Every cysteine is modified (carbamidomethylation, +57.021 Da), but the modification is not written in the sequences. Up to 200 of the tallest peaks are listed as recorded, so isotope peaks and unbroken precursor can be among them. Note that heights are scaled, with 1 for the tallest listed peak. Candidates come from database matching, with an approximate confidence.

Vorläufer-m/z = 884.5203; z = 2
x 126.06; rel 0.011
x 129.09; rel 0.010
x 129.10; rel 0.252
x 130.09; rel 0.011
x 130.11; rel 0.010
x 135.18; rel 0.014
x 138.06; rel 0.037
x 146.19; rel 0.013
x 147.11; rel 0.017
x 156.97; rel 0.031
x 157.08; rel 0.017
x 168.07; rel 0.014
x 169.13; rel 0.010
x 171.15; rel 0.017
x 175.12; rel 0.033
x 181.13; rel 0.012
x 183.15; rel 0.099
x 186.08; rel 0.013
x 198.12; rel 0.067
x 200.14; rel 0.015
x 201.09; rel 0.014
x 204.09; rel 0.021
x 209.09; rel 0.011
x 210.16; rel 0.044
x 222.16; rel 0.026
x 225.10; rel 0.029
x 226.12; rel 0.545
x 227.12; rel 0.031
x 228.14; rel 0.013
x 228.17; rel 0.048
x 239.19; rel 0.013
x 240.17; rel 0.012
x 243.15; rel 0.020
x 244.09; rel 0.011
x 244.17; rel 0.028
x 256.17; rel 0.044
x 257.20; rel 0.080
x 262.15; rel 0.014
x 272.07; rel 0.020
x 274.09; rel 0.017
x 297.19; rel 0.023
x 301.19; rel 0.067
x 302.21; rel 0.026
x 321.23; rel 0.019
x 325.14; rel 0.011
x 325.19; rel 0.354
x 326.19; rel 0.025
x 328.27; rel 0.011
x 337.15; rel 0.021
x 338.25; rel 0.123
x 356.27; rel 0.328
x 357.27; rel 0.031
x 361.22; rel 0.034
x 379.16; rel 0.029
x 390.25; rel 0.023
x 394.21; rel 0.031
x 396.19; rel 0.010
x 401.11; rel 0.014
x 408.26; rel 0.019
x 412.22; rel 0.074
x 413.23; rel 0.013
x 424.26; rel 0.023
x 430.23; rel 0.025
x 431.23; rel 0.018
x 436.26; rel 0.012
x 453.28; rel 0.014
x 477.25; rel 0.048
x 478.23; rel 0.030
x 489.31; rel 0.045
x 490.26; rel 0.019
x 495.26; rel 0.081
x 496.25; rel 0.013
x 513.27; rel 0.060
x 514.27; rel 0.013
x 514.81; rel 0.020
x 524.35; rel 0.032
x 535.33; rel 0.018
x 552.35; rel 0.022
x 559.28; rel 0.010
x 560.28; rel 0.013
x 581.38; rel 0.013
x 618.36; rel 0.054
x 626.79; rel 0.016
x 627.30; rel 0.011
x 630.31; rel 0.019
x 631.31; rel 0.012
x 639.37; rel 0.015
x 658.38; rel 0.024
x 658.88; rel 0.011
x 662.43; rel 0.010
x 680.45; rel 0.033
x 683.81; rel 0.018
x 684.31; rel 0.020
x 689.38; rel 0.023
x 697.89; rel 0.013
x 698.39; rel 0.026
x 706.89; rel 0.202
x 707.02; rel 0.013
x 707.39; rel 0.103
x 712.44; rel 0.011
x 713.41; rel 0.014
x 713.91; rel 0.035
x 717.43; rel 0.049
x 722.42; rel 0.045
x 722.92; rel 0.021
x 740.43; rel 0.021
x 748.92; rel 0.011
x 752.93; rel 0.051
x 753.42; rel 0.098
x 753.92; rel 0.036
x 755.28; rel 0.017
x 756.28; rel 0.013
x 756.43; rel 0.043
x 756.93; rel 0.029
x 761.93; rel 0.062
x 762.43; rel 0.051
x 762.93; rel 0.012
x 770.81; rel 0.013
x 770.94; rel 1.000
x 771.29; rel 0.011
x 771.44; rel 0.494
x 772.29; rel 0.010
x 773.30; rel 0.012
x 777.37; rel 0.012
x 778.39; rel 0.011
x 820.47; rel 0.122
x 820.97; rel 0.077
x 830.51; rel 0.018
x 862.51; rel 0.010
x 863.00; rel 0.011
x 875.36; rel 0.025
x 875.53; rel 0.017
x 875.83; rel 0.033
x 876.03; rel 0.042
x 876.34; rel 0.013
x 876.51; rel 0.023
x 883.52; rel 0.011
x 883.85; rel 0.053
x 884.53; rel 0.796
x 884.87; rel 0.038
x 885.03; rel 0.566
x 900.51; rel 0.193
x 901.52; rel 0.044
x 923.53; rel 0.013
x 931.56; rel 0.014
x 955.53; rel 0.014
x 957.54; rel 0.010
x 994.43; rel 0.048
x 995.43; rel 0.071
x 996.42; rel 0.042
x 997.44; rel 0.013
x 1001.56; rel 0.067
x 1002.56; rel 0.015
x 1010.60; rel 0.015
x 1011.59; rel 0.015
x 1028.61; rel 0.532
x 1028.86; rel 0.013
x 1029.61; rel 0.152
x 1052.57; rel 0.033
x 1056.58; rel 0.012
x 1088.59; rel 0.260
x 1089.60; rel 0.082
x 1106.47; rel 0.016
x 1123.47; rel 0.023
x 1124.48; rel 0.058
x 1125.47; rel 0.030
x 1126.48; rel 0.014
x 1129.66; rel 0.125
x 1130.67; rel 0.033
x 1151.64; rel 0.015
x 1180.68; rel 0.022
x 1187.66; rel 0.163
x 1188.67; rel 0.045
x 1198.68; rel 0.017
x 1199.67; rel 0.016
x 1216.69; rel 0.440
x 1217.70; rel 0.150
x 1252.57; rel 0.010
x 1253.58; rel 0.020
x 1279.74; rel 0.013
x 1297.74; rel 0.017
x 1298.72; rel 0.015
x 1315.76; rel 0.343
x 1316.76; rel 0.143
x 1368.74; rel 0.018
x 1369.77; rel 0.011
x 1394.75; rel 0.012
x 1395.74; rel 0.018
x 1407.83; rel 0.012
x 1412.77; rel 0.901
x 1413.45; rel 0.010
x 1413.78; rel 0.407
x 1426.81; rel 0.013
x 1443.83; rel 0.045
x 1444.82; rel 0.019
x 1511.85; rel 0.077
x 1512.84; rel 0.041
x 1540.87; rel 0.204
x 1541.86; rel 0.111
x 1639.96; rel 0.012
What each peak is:
770.94  y14(2+)
1028.61  y9
771.44  y14(2+) isotope
1216.69  y11
325.19  VPQ internal
1315.76  y12
129.10  y1-18
1540.87  y14
1029.61  y9 isotope
1217.70  y11 isotope
1316.76  y12 isotope
1129.66  y10
820.47  y15(2+)
1541.86  y14 isotope
820.97  y15(2+) isotope
412.22  PQVS internal
761.93  y14-18(2+)
513.27  PQVST internal
618.36  y5
762.43  y14-18(2+) isotope
717.43  y6
228.17  b2
722.42  y13(2+)
1443.83  y13
489.31  y4
210.16  b2-18
713.91  y13-17(2+)
1130.67  y10 isotope
524.35  a5
326.19  VPQ internal isotope
658.38  y12(2+)
390.25  y3
424.26  VPQV internal
552.35  b5
722.92  y13(2+) isotope
740.43  b7
514.81  y9(2+)
1444.82  y13 isotope
535.33  b5-17
830.51  y7
147.11  y1
1198.68  y11-18
875.53  p-18(2+)
1297.74  y12-18
1199.67  y11-18 isotope
1298.72  y12-17
639.37  b6
1011.59  y9-17
1010.60  y9-18
713.41  y13-18(2+)
931.56  y8
453.28  b4
413.23  PQVS internal isotope
1426.81  y13-17
1279.74  b12
514.27  PQVST internal isotope
1639.96  y15
436.26  b4-17
712.44  a7
658.88  y12(2+) isotope
130.09  y1-17
130.11  y1-18 isotope
Top hit: KVPQVSTPTLVEVSRK
Assignment confidence: very high
Cleavages seen: 14 of 15; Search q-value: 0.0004

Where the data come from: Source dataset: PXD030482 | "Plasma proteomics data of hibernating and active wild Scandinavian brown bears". The sample was prepared from Ursus arctos arctos. Plasma proteomics of wild subadult Scandinavian brown bears sampled during hibernation (winter) and in the active state (summer). Paired winter and summer samples from the same bears allow identification of proteins linked to hibernation physiology. Sample conditions: material: blood plasma (EDTA); extract: 50K MWCO filter permeate. The digestion used trypsin. Mass spectrometer Q Exactive HF, fragmentation HCD.